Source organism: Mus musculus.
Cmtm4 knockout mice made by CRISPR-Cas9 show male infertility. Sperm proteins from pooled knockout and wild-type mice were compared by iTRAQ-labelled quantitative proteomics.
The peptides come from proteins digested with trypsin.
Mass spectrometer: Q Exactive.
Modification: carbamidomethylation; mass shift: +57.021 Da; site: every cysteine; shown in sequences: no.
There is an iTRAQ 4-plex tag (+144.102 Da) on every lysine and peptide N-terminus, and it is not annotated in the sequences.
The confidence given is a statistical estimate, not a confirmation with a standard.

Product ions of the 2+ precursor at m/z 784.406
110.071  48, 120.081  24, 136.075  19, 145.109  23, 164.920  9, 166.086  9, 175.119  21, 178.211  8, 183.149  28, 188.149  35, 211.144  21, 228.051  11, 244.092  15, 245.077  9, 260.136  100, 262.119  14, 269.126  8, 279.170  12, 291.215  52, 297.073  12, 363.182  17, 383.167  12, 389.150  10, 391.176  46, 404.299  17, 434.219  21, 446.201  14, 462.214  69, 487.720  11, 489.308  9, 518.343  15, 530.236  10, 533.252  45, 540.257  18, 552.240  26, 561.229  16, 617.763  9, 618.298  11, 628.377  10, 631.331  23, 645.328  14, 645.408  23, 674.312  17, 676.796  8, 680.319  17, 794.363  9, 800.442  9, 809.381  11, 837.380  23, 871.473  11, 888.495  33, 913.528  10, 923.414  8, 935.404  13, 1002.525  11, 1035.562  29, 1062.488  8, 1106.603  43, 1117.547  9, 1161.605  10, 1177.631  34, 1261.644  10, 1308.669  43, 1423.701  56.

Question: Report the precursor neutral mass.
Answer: 1566.797 Da, found by subtracting 1.00728 from the m/z and multiplying the difference by 2.

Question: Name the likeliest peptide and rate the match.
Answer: DMAAFNERPIIF, probability 99%

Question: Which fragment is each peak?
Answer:
Imm-F	120.081
tag ion	145.109
y1	166.086
internal-PI-28	183.149
internal-PI	211.144
internal-NE	244.092
b1	260.136
internal-FN	262.119
y2	279.170
a2	363.182
b2	391.176
a3	434.219
b3	462.214
y4	489.308
b4	533.252
b8(2+)	540.257
y5-17	628.377
b10(2+)	645.328
y5	645.408
b5	680.319
b6	794.363
y7-17	871.473
y7	888.495
b7	923.414
y8	1035.562
b8-17	1062.488
y9	1106.603
y10	1177.631
y11	1308.669

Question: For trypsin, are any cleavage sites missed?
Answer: The peptide contains none.

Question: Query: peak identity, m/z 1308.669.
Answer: m/z 1308.669 is due to y11, that is, the last 11 residues (MAAFNERPIIF), charge 1+.

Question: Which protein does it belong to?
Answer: NADP-dependent malic enzyme (Me1, P06801), residues 393 to 404.

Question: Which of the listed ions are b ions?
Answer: b1, b2, b3, b4, b5, b6, b7, b8 and b10.